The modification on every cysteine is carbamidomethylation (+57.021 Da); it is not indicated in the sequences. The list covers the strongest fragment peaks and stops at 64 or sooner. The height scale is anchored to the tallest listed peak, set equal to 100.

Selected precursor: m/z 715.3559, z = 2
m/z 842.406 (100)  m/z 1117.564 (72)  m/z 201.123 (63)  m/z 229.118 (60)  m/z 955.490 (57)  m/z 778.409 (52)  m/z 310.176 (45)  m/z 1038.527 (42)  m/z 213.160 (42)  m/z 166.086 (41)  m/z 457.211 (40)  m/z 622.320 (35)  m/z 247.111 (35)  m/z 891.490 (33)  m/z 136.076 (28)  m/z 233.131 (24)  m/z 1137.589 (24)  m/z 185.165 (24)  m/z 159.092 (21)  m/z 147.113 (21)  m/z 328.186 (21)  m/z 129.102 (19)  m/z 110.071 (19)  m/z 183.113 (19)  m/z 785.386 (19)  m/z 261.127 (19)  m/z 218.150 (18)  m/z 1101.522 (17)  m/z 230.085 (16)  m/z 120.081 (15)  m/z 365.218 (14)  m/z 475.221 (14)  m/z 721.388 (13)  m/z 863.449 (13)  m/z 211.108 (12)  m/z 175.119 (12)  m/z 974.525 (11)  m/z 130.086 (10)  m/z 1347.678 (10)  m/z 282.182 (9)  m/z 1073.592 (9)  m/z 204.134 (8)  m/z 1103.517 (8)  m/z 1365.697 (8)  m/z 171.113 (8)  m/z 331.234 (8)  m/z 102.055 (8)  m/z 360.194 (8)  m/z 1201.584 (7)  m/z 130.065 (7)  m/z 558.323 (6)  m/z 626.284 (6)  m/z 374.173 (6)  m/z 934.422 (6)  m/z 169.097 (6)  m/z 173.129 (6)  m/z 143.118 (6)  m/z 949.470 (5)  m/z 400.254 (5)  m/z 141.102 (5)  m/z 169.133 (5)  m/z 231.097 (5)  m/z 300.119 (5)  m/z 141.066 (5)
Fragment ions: y1 +K = 147.113 | y2 +A = 218.150 | y3 +I = 331.234 | y6 +GSM(+15.99) = 622.320 | y7 +Y = 785.386 | y8 +G = 842.406 | y9 +L = 955.490 | y11 +VM(+15.99) = 1201.584 | b2 +EV = 229.118 | b3 +V = 328.186 | b4 +M(+15.99) = 475.221 | y1-H2O = 129.102 | y1-NH3 = 130.086 | y6-CH4SO = 558.323 | y7-CH4SO = 721.388 | y8-CH4SO = 778.409 | y9-CH4SO = 891.490 | y10-CH4SO = 1038.527 | y11-CH4SO = 1137.589 | b2-H2O = 211.108 | b3-H2O = 310.176 | b4-H2O = 457.211 | a1 = 102.055 | a2 = 201.123 | LG-CO internal = 143.118 | LG internal = 171.113 | M(+15.99)L-CO internal = 233.131 | VM(+15.99) internal = 247.111 | M(+15.99)L internal = 261.127 | VM(+15.99)L internal = 360.194 | immonium Y = 136.076
Peptide candidates:
- EVVM(+15.99)LGYGSM(+15.99)IAK, probability 0.99
Modifications: oxidation on M4 and oxidation on M10
Mass error: -1.4 ppm
Explained intensity: 65%
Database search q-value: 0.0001
Observed mass: 1428.697 Da
Order not fixed by the main ion series: E1-V2, G8-M10

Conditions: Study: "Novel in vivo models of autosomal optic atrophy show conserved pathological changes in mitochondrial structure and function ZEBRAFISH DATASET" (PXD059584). The sample was taken from Danio rerio. Proteolysis was carried out with trypsin. Which instrument? Q Exactive. Fragment m/z values are singly charged equivalents where a charge could be assigned, and as recorded otherwise.